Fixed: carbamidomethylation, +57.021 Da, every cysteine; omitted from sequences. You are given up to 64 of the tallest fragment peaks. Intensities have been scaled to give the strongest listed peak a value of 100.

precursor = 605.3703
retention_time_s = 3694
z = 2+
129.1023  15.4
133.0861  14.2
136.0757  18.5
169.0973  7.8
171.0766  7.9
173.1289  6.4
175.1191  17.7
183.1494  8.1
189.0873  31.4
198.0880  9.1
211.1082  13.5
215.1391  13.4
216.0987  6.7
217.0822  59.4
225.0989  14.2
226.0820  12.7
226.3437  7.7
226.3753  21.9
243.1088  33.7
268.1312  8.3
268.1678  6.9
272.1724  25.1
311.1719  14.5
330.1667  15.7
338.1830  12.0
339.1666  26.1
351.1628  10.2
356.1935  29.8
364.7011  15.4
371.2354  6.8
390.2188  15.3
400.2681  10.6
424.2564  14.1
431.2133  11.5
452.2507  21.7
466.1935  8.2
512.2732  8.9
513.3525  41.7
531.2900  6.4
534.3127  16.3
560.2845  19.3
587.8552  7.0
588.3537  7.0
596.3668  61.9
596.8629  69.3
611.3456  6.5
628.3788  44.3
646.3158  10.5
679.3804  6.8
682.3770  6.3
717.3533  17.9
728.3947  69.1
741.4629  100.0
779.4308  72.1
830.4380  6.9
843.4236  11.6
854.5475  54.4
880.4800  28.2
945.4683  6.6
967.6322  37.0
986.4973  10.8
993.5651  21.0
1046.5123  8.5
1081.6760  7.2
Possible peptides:
#1 QNLILDLKPR: very strong
Modified residues: none
Calculated mass: 1208.7241 Da
Error: +1.6 ppm
Share of listed intensity explained: 47%
Backbone bonds with an ion: 9 of 9
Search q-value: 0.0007
Termini: one end was not made by the enzyme
Stretches of unproven order: none
Identified fragments: 175.12: y1, 225.10: b2-H2O, 226.08: b2-NH3, 243.11: b2, 272.17: y2, 338.18: b3-H2O, 339.17: b3-NH3, 356.19: b3, 371.24: y6(2+), 400.27: y3, 452.25: b4-NH3, 513.35: y4, 596.37: parent-H2O(2+), 596.86: parent-NH3(2+), 628.38: y5, 679.38: b6-H2O, 741.46: y6, 854.55: y7, 967.63: y8, 1081.68: y9

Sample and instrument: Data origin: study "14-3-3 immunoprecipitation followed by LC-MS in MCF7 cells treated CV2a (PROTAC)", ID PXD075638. The sample analysed here came from Homo sapiens. The study tests whether a molecular glue-based PROTAC (CV2a), linking a 14-3-3/ERα stabilizer to a VHL ligand, stabilizes the 14-3-3/ERα complex in cells. MCF7 cells were treated with vehicle (DMSO) or 10 µM CV2a for 6 or 24 h, and endogenous 14-3-3 was immunoprecipitated and its interactors were profiled by label-free LC-MS/MS. Conditions of this sample: strain: MCF7; material: cells; extract: pan-14-3-3 immunoprecipitation. Digestion: trypsin. MS2 spectra: HCD, acquired on Orbitrap Exploris 480.